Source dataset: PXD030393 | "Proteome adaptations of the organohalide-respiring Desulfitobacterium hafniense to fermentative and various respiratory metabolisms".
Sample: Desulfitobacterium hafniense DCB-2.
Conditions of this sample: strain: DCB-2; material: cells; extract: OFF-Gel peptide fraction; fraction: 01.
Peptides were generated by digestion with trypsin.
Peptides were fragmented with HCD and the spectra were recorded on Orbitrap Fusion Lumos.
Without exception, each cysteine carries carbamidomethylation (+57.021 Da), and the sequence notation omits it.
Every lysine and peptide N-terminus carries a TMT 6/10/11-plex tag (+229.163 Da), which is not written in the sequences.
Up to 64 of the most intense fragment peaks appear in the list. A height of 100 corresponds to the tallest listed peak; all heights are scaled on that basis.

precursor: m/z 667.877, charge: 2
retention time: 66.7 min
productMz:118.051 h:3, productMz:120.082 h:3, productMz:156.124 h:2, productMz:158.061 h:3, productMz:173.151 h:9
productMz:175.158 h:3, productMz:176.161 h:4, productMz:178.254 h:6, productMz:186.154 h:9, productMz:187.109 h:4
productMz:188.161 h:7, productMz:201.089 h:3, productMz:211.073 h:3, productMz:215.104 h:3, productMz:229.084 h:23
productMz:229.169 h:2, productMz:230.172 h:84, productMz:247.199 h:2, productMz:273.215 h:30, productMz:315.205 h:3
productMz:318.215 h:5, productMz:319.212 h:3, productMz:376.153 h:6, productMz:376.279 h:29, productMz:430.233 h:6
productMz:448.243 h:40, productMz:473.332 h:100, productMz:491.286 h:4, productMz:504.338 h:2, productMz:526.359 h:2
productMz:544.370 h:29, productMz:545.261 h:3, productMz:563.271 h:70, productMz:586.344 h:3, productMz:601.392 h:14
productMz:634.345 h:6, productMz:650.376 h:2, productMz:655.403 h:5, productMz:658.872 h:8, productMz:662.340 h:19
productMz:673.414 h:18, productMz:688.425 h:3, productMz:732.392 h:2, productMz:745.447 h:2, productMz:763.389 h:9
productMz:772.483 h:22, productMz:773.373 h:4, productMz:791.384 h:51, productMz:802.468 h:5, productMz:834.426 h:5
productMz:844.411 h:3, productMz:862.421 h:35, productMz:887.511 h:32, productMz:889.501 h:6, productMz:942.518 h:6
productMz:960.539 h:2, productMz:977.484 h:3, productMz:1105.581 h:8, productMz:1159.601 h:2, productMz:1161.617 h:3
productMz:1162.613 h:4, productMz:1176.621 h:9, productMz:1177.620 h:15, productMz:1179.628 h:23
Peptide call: W(diox)DVEAPK
Confidence: 0.90
Lower-ranked matches: none close
Theoretical neutral mass: 1333.7284 Da
Protein: nitrite reductase (cytochrome; ammonia-forming) (Dhaf_4234, B8FUH1)
Location: 410-416
Order not shown by the fragments: none
Interpreted peaks: 187.109 int(DV-CO), 201.089 int(EA), 215.104 int(DV), 230.172 cleaved tag, 376.279 y1, 448.243 b1, 473.332 y2, 526.359 y3-H2O, 544.370 y3, 545.261 b2-H2O, 563.271 b2, 634.345 a3, 655.403 y4-H2O, 658.872 prec-H2O++, 662.340 b3, 673.414 y4, 763.389 a4, 772.483 y5, 773.373 b4-H2O, 791.384 b4, 834.426 a5, 844.411 b5-H2O, 862.421 b5, 887.511 y6